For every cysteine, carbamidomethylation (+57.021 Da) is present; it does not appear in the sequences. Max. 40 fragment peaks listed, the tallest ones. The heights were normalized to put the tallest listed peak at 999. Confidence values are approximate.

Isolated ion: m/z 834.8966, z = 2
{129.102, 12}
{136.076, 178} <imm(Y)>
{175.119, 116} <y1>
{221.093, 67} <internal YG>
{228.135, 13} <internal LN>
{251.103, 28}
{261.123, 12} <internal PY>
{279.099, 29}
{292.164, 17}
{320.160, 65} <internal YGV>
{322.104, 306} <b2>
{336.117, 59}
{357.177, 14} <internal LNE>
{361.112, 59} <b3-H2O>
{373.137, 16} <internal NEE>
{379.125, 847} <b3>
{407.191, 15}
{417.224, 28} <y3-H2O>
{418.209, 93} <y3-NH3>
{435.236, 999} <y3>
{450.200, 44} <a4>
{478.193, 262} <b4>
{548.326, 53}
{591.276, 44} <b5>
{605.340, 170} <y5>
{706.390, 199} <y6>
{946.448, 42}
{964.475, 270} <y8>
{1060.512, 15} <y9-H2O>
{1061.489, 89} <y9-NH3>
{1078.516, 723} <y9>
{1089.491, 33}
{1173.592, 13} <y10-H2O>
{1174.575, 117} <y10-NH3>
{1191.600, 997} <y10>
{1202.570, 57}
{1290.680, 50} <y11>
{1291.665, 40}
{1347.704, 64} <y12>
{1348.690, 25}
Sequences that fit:
1) (carb)-DYGVLNEETGIPYR, 85%
Mods: carbamylation on the N-terminus | Molecular formula: C73H109N19O26 | Precursor error: -0.3 ppm | Bond coverage: 9 of 13 | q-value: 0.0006 | Taxon: Trichoplusia ni | Order not shown by the fragments: D1-Y2, G10-I11, P12-Y13

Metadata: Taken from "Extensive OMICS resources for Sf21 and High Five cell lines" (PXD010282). Species in the dataset: Spodoptera frugiperda and Trichoplusia ni. Sample details: strain: High Five; material: cells; extract: tryptic peptides, high pH reversed-phase prefractionated; method: MaxQuant Andromeda peak list, HCD FTMS. The proteins underwent trypsin digestion. Processing: isotope clusters collapsed and converted to charge 1; other peaks left as measured.